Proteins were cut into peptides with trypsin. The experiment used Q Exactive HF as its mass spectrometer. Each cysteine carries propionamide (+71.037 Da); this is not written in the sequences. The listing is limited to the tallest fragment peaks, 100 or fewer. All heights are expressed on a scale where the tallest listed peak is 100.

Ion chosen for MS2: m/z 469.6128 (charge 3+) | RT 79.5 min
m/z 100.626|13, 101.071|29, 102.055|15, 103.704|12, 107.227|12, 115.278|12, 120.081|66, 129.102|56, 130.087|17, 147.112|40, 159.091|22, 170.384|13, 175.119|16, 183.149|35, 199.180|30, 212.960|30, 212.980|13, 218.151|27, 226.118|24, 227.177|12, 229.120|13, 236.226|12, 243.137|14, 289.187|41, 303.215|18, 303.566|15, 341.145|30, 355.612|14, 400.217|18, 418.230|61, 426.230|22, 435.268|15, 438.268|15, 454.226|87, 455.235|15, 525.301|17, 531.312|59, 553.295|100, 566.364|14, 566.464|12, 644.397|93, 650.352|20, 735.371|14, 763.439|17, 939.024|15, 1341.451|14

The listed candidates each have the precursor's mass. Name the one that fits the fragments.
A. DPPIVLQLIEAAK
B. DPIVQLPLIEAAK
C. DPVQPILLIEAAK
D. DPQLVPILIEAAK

D

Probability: 99%
Fragment matches:
- 101.071: Q immonium
- 102.055: E immonium
- 129.102: y1-H2O+
- 130.087: y1-NH3+
- 147.112: y1+
- 199.180: int(IL-CO)
- 218.151: y2+
- 226.118: int(PQ)
- 227.177: int(IL)
- 289.187: y3+
- 341.145: b3+
- 400.217: y4-H2O+
- 418.230: y4+
- 438.268: int(PQLV)
- 454.226: b4+
- 525.301: a5+
- 531.312: y5+
- 553.295: b5+
- 644.397: y6+
- 650.352: b6+
- 763.439: b7+